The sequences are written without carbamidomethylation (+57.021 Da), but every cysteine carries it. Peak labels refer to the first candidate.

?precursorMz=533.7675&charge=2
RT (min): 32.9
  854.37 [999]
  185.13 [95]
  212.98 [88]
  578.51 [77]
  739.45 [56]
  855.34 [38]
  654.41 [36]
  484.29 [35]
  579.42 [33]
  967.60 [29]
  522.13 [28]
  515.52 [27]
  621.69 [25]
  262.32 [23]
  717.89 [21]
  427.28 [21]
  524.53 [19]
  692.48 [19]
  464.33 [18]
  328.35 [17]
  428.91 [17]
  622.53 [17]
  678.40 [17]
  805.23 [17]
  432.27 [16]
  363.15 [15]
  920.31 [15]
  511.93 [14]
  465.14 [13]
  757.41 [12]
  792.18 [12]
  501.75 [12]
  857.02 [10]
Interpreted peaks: 185.13: a2, 212.98: b2, 262.32: y2, 484.29: y8 2+, 739.45: y6, 854.37: y7, 855.34: y7 M+1, 967.60: y8
Best hit: VIDCFGLDK
Confidence: 99%
Mods: only the fixed ones; Monoisotopic mass: 1065.5165 Da; Intensity explained: 72%; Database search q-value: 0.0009; Neutral mass: 1065.520 Da; Order taken from the database: C4-L7, D8-K9

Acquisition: Conditions of this sample: organism: Thraustochytrium sp; strain: ATCC 26185; material: cells; treatment: NaCl 0 g/L. Digested with trypsin. MS/MS fragmentation: CID. MS2 resolution: low (0.5 m/z tolerance).